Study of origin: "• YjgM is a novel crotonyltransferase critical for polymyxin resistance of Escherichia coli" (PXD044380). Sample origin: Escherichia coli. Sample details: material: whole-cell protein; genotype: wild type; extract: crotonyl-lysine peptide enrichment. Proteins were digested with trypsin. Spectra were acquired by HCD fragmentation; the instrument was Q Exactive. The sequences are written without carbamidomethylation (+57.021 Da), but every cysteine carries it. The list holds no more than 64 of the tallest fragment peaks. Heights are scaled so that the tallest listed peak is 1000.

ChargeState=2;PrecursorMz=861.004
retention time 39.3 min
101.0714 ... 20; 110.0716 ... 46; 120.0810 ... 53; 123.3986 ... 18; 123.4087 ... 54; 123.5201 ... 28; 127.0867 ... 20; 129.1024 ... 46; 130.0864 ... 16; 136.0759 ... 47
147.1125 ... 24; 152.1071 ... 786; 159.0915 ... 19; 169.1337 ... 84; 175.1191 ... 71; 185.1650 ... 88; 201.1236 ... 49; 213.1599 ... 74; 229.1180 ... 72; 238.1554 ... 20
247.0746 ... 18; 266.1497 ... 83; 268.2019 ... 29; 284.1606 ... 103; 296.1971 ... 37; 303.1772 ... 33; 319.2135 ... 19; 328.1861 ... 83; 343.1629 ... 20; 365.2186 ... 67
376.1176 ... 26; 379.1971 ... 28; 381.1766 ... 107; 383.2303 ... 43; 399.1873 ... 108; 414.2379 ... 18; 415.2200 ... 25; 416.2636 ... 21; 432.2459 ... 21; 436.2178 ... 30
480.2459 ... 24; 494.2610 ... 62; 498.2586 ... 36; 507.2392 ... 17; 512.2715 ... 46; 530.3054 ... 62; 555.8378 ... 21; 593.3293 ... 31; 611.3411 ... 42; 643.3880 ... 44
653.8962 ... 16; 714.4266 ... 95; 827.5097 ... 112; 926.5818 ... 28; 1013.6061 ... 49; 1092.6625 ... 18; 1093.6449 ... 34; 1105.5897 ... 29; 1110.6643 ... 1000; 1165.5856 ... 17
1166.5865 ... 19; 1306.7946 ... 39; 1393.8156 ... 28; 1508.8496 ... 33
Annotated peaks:
Q immonium: 101.0714
y1: 175.1191
a2: 185.1650
internal-LD-CO: 201.1236
b2: 213.1599
internal-LD: 229.1180
internal-SK[Crotonyl]-H2O: 266.1497
internal-SK[Crotonyl]: 284.1606
y2: 303.1772
b3: 328.1861
internal-DSK[Crotonyl]-H2O: 381.1766
internal-DSK[Crotonyl]: 399.1873
b4: 415.2200
y3: 416.2636
internal-LDSK[Crotonyl]: 512.2715
y4: 530.3054
y10^2: 555.8378
b5-H2O: 593.3293
b5: 611.3411
y5: 643.3880
y11^2: 653.8962
y6: 714.4266
y7: 827.5097
y8: 926.5818
y9: 1013.6061
y10-H2O: 1092.6625
y10-NH3: 1093.6449
y10: 1110.6643
y11: 1306.7946
y12: 1393.8156
y13: 1508.8496
Likeliest peptide: VLDSK[Crotonyl]PSVLALNIQR [high]
Formula: C77H133N21O23
Intensity explained: 59%
Backbone bonds with an ion: 13 of 14
Observed mass: 1719.993 Da
Order not shown by the fragments: V1-L2